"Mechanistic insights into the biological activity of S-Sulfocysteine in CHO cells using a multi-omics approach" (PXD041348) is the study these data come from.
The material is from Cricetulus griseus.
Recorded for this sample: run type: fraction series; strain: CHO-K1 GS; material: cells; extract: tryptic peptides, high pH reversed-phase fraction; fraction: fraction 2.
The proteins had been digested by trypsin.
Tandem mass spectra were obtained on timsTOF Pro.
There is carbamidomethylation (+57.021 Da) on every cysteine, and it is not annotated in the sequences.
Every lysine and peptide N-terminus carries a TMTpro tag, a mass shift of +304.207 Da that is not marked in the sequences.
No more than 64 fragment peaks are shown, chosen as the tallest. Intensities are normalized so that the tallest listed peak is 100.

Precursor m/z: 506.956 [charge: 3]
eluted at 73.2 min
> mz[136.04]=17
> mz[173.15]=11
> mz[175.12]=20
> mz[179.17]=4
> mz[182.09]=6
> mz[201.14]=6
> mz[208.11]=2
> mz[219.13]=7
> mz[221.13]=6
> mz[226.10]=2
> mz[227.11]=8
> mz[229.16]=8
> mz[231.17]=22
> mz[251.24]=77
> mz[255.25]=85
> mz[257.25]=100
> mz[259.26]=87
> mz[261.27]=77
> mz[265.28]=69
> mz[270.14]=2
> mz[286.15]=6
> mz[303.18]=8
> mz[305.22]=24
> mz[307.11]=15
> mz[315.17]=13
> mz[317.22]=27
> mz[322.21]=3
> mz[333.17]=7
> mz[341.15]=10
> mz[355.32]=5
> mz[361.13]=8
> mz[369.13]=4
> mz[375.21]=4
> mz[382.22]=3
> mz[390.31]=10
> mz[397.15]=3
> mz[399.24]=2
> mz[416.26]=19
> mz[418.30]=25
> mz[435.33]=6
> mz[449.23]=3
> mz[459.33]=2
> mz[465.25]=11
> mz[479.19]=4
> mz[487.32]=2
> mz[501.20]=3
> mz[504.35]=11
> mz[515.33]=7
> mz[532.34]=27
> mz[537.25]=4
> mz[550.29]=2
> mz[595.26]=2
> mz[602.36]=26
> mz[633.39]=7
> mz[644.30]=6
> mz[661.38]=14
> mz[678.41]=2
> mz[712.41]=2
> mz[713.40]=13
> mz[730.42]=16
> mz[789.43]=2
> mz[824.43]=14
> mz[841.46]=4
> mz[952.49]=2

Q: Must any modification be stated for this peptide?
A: None.

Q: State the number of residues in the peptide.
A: Peptide length = 10 residues.

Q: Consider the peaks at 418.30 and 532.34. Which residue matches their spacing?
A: gap=114.04; residue=asparagine (N); residue mass=114.04

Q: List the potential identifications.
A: {"LNEQQSVLQR": 0.99}

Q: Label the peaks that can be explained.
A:
| m/z | ion |
|---|---|
| 175.12 | y1 |
| 286.15 | y2-NH3 |
| 303.18 | y2 |
| 305.22 | whole tag |
| 390.31 | a1 |
| 399.24 | y3-NH3 |
| 416.26 | y3 |
| 418.30 | b1 |
| 504.35 | a2 |
| 515.33 | y4 |
| 532.34 | b2 |
| 602.36 | y5 |
| 633.39 | a3 |
| 661.38 | b3 |
| 712.41 | y6-H2O |
| 713.40 | y6-NH3 |
| 730.42 | y6 |
| 789.43 | b4 |
| 841.46 | y7-NH3 |

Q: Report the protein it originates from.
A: Structural maintenance of chromosomes protein (Smc1a, G3H7U2), residues 1010 to 1019; the same sequence is also encoded elsewhere (other genes: 1).